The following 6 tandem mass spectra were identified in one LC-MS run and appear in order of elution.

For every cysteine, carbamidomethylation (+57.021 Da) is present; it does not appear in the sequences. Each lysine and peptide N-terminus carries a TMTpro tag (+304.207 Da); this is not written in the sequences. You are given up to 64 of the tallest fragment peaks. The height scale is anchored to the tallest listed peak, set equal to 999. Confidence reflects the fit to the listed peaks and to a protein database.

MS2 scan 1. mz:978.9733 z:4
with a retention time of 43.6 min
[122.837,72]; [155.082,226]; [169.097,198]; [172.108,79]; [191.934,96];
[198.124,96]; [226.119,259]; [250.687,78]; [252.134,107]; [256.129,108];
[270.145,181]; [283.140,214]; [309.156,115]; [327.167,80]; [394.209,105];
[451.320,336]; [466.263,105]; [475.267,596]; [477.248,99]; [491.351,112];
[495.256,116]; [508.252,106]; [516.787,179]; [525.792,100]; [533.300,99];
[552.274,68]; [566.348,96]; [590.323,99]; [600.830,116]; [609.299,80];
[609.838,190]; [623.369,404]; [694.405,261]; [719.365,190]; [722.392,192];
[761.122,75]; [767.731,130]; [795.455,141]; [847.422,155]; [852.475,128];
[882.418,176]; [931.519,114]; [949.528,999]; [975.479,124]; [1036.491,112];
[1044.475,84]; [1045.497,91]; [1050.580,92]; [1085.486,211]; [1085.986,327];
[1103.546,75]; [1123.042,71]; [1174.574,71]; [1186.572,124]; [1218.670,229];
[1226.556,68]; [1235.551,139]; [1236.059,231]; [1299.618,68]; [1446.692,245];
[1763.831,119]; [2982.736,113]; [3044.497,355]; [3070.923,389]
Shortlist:
1) GGGGGEQQQAGSGAPHT(+79.97)PQTPGQPGAPATPGTAGDK: 90%
2) GGGGGEQQQAGSGAPHTPQT(+79.97)PGQPGAPATPGTAGDK: 5%
Molecular formula: C148[13C]14H257N46[15N]4O60P
Matched intensity: 81%
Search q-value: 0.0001
Assignments (top candidate):
451.320 y1
566.348 y2
623.369 y3
694.405 y4
795.455 y5
852.475 y6
949.528 y7
475.267 y7^2
1050.580 y8
525.792 y8^2
1218.670 y10
609.838 y10^2
722.392 y13^2
533.300 b4
590.323 b5
719.365 b6
847.422 b7
975.479 b8
1103.546 b9
1174.574 b10
1446.692 b14
1235.551 b23^2
931.519 y7-18
466.263 y7-18^2
516.787 y8-18^2
600.830 y10-18^2
1763.831 b17-98
882.418 b17-98^2
1045.497 b20-98^2
1085.486 b20-18^2
1085.986 b20-17^2
1186.572 b23-98^2
1226.556 b23-18^2
155.082 int(PG)
169.097 int(AP)
198.124 int(PQ-28)
226.119 int(PQ)
252.134 int(PAT-18)
256.129 int(TPG)
270.145 int(PAT)
283.140 int(PGQ)
309.156 int(PQT-18)
327.167 int(PQT)
394.209 int(PGAPA)
495.256 int(PGAPAT)
508.252 int(PGQPGA)
609.299 int(PQTPGQ)
1236.059 b23^2 isotope

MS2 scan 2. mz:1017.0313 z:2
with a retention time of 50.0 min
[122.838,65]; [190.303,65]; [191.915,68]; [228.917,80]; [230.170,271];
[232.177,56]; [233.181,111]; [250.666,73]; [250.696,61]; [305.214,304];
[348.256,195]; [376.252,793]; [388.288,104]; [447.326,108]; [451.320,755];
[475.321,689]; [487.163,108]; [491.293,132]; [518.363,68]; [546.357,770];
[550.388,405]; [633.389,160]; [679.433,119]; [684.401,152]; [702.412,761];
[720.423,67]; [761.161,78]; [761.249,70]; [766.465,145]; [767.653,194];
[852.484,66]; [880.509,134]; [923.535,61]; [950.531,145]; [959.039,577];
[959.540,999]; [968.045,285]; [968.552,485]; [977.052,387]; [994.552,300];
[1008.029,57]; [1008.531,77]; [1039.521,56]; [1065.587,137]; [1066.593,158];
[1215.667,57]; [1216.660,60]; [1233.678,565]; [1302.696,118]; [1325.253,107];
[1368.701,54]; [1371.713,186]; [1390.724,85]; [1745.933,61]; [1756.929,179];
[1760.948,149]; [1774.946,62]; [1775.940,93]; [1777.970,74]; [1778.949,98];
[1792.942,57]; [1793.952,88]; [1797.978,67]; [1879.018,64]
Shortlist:
1) AVASS(+79.97)PAANNSEVK: 99%
Molecular formula: C71[13C]14H144N19[15N]4O31P
Matched intensity: 59%
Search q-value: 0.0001
Assignments:
451.320 y1
550.388 y2
679.433 y3
766.465 y4
880.509 y5
994.552 y6
1065.587 y7
1233.678 y9
376.252 b1
475.321 b2
546.357 b3
633.389 b4
1039.521 b8
1215.667 y9-18
1216.660 y9-17
1302.696 y10-98
702.412 b5-98
348.256 a1
447.326 a2
518.363 a3
968.045 precursor-98^2
1008.029 precursor-18^2
305.214 intact tag
968.552 precursor-98^2 isotope
1008.531 precursor-18^2 isotope
1066.593 y7 isotope

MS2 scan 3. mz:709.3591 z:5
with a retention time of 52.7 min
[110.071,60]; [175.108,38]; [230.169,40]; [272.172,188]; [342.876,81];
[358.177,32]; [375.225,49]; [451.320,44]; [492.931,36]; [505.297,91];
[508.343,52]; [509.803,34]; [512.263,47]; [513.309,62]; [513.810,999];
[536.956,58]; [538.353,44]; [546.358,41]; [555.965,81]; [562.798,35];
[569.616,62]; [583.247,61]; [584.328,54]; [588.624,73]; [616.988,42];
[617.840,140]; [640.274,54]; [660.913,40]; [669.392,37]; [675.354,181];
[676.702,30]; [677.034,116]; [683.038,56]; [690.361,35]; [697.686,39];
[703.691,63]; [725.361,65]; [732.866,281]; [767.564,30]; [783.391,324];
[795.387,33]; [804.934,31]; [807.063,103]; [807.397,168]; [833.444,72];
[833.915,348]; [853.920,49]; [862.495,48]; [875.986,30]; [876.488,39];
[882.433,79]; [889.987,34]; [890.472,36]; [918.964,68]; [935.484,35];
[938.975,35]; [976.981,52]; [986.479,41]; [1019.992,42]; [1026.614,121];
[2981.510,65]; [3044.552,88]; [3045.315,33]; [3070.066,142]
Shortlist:
1) RAPTRGT(+79.97)PPWSDGLTTDDSERPQEGK: 90%
2) RAPT(+79.97)RGTPPWSDGLTTDDSERPQEGK: 5%
Molecular formula: C135[13C]14H239N40[15N]4O53P
Matched intensity: 62%
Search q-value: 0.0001
Assignments (top candidate):
451.320 y1
508.343 y2
862.495 y5
509.803 y6^2
617.840 y8^2
675.354 y9^2
732.866 y10^2
783.391 y11^2
833.915 y12^2
918.964 y14^2
1019.992 y16^2
807.063 y19^3
562.798 b7^2
853.920 b12^2
569.616 b12^3
882.433 b13^2
588.624 b13^3
938.975 b14^2
1026.614 b7-98
513.810 b7-98^2
804.934 b12-98^2
833.444 b13-98^2
889.987 b14-98^2
583.247 int(PPWSD)
640.274 int(PPWSDG)
807.397 y19^3 isotope

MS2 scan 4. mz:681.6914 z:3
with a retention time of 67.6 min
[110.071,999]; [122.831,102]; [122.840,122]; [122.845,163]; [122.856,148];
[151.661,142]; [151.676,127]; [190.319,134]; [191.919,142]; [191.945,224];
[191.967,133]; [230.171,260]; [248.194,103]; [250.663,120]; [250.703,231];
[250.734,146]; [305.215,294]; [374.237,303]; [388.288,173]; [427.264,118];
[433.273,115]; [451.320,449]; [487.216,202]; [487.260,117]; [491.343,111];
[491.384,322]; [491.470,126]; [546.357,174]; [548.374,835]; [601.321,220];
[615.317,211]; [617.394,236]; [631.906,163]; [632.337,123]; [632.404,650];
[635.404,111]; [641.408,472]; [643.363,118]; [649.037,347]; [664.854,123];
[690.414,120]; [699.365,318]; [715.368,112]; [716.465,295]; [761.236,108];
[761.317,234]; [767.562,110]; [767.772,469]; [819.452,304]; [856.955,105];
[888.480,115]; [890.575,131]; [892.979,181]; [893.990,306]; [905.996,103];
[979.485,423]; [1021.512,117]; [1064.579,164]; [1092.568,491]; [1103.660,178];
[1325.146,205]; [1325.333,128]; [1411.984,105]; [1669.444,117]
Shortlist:
1) QLGSECLHVS(+79.97)PK: 99%
Molecular formula: C73[13C]14H146N19[15N]4O28PS
Matched intensity: 43%
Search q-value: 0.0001
Assignments:
451.320 y1
548.374 y2
715.368 y3
1064.579 y6
433.273 b1
546.357 b2
690.414 b4
819.452 b5
979.485 b6
1092.568 b7
615.317 b8^2
664.854 b9^2
617.394 y3-98
716.465 y4-98
427.264 y5-98^2
699.365 b10-98^2
649.037 precursor-98^3
110.071 imm(H)
305.215 intact tag

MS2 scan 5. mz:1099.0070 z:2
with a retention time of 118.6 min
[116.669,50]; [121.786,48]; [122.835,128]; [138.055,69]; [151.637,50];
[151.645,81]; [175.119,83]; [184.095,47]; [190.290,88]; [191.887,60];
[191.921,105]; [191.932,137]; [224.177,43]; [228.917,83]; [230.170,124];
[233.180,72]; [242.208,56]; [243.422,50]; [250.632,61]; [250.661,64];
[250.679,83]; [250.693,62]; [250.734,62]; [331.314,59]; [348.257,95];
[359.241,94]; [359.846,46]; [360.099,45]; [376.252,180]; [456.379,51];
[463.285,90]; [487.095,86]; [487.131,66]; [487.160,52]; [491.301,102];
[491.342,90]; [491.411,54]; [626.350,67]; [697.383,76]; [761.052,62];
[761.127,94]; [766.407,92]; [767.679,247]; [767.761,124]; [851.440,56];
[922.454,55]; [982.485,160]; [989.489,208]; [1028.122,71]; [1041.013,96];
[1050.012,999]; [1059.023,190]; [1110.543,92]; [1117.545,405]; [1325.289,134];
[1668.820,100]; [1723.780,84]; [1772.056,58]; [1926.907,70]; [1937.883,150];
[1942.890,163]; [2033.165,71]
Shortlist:
1) ASYAS(+79.97)TDQPSWMELAR: 85%
2) ASYAST(+79.97)DQPSWMELAR: 15%
Molecular formula: C86[13C]7H143N22[15N]2O33PS
Matched intensity: 40%
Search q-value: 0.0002
Assignments (top candidate):
175.119 y1
359.241 y3
989.489 y8
1117.545 y9
376.252 b1
463.285 b2
626.350 b3
697.383 b4
1723.780 y15-98
766.407 b5-98
982.485 b7-98
1110.543 b8-98
348.257 a1
1050.012 precursor-98^2

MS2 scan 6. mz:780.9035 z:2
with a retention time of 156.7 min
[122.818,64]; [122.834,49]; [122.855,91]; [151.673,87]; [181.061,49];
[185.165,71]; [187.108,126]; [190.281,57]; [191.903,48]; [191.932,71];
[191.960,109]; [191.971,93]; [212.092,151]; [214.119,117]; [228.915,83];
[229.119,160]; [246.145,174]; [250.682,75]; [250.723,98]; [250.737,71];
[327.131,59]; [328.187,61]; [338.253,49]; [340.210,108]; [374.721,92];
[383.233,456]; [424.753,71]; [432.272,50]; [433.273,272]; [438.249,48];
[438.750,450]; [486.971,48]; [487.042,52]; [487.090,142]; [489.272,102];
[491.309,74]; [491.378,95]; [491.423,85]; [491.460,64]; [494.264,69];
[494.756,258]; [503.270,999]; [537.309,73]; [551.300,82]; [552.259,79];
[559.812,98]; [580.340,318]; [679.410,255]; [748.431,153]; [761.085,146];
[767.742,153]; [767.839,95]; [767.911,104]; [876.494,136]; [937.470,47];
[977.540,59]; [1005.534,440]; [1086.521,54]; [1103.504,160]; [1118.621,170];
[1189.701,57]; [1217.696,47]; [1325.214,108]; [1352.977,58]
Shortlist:
1) QFVS(+79.97)QELVNL: 99%
Molecular formula: C61[13C]7H111N14[15N]2O23P
Matched intensity: 28%
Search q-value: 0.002
Assignments:
246.145 y2
433.273 b1
580.340 b2
679.410 b3
1103.504 b6
229.119 y2-17
328.187 y3-17
748.431 b4-98
876.494 b5-98
1005.534 b6-98
1118.621 b7-98
1217.696 b8-98

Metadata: Sample organism: Mus musculus. Sample details: material: whole brain; time: postnatal day 21; extract: phosphopeptide immunoaffinity enrichment. Digestion protease: trypsin. Note that the data were acquired on Orbitrap Fusion with HCD fragmentation.